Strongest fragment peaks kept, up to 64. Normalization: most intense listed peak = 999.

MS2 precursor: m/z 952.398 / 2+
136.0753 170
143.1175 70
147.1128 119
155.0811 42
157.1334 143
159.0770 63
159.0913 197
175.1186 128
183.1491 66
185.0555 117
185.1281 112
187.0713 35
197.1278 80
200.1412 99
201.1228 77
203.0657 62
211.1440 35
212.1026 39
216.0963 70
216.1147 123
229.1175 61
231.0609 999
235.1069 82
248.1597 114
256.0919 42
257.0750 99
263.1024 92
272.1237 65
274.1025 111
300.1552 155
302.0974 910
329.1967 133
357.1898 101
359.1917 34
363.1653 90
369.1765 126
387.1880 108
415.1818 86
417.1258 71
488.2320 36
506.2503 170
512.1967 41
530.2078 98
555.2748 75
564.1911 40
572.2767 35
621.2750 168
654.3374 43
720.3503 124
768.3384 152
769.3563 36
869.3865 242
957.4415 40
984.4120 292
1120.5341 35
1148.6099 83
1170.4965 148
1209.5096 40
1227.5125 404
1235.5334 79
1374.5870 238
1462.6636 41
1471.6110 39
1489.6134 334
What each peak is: 147.11 is y1, 248.16 is y2, 506.25 is y4, 621.28 is y5, 768.34 is y6, 869.39 is y7, 984.41 is y8, 1170.50 is y9, 1227.51 is y10, 1374.59 is y11, 1489.61 is y12, 231.06 is b2, 302.10 is b3, 415.18 is b4, 530.21 is b5, 359.19 is y3-18, 488.23 is y4-18, 1209.51 is y10-18, 1471.61 is y12-18, 512.20 is b5-18, 203.07 is a2, 274.10 is a3, 387.19 is a4, 157.13 is internal AI-28, 159.08 is internal DA-28, 185.13 is internal AI, 187.07 is internal DA, 201.12 is internal ID-28, 229.12 is internal ID, 235.11 is internal DF-28, 263.10 is internal DF, 300.16 is internal DAI, 159.09 is imm W
Possible identities:
1. N(deam)DAIDFGWDTFDEETK, confident, 98%
Mods: deamidation on N1; Formula: C84H114N18O33; Calculated monoisotopic mass: 1902.7796 Da; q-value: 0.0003; Protein match: Uncharacterized protein (PTTT1_LOCUS15334, A0A8J9T9Z0); Neutral mass: 1902.781 Da; Order not fixed by the main ion series: N1-D2

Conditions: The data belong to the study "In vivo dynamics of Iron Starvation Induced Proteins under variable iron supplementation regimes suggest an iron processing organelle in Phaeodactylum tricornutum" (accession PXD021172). The sample originates from Phaeodactylum tricornutum. Sample details: material: cells. The sample was digested using trypsin. Tandem mass spectra were obtained on Q Exactive Plus.